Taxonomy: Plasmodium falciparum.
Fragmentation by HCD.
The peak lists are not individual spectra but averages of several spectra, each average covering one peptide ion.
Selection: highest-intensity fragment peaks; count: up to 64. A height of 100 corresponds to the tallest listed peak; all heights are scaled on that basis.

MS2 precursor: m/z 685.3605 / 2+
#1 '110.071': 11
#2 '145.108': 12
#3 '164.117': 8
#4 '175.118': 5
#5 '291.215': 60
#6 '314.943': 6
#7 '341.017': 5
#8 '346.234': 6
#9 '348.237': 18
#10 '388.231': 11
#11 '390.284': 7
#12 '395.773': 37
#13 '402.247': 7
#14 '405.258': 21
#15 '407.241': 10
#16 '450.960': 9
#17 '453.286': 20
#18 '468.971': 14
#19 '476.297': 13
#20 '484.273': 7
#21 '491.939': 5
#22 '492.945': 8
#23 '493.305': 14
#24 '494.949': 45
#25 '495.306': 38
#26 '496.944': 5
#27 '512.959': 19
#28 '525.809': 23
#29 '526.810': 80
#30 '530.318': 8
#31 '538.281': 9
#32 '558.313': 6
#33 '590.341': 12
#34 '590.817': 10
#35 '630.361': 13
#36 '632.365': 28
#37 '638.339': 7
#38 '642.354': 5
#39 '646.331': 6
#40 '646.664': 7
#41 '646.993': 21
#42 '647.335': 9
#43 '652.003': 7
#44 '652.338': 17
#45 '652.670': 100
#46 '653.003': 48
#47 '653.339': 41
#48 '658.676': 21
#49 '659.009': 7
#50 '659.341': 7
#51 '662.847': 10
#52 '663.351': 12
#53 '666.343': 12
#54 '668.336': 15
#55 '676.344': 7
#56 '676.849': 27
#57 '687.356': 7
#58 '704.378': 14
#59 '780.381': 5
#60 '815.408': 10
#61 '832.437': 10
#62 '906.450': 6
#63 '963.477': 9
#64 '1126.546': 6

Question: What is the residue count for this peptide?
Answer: Length: 9 residues.

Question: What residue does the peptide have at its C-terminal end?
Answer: Lysine (K)

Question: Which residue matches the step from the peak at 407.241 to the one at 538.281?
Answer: They sit 131.040 apart, and that matches methionine (M) (residue mass 131.040).

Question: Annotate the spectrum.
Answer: [(291.215, "y1 +K(itraq4)"), (405.258, "y2 +N"), (476.297, "y3 +A"), (590.341, "y4 +N"), (704.378, "y5 +N"), (832.437, "y6 +Q"), (963.477, "y7 +M"), (1126.546, "y8 +Y"), (407.241, "b2 +(itraq4)-VY"), (538.281, "b3 +M"), (666.343, "b4 +Q"), (780.381, "b5 +N"), (388.231, "y2-NH3"), (687.356, "y5-NH3"), (815.408, "y6-NH3"), (638.339, "a4"), (676.344, "prec-H2O^2"), (676.849, "prec-NH3^2"), (145.108, "tag ion")]

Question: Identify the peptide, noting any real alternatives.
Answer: (itraq4)-VYMQNNANK(itraq4) - 99%

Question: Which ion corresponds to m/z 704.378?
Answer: The annotation at m/z 704.378 is y5, which stands for the last 5 residues (NNANK), charge 1+.

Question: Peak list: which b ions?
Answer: b2, b3, b4 and b5.

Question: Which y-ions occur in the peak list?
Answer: y1, y2, y3, y4, y5, y6, y7 and y8.